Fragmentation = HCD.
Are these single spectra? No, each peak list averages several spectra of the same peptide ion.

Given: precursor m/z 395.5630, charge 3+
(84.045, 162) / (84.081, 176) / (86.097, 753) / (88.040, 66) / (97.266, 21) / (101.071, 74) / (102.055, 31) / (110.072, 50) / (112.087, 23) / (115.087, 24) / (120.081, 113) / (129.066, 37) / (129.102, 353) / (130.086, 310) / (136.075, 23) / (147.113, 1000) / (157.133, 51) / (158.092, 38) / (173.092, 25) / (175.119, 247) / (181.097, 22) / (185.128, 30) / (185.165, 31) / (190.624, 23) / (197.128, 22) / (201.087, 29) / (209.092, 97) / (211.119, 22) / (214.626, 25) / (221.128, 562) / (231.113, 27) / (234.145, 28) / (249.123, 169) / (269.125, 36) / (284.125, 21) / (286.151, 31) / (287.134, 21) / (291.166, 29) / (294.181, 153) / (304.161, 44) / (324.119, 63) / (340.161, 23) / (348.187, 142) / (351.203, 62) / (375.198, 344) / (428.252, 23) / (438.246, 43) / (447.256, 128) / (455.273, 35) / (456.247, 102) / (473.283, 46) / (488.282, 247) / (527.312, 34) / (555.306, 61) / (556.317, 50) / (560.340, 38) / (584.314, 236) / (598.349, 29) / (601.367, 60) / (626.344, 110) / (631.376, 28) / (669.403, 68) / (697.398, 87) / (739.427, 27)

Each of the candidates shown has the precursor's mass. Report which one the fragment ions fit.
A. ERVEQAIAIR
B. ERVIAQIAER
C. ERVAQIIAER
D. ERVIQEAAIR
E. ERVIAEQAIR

The answer is C. Matched ions (b and y): 2 for A, 6 for B, 8 for C, 3 for D and 2 for E.

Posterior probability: 99%
Labelled peaks: 175.119 -> y1, 304.161 -> y2, 375.198 -> y3, 488.282 -> y4, 601.367 -> y5, 286.151 -> b2, 584.314 -> b5, 697.398 -> b6, 158.092 -> y1-NH3, 287.134 -> y2-NH3, 269.125 -> b2-NH3, 438.246 -> b4-H2O, 102.055 -> a1, 556.317 -> a5, 669.403 -> a6, 455.273 -> int. RVAQ, 84.045 -> imm E-H2O, 86.097 -> imm L/I, 101.071 -> imm Q, 112.087 -> imm R-NH3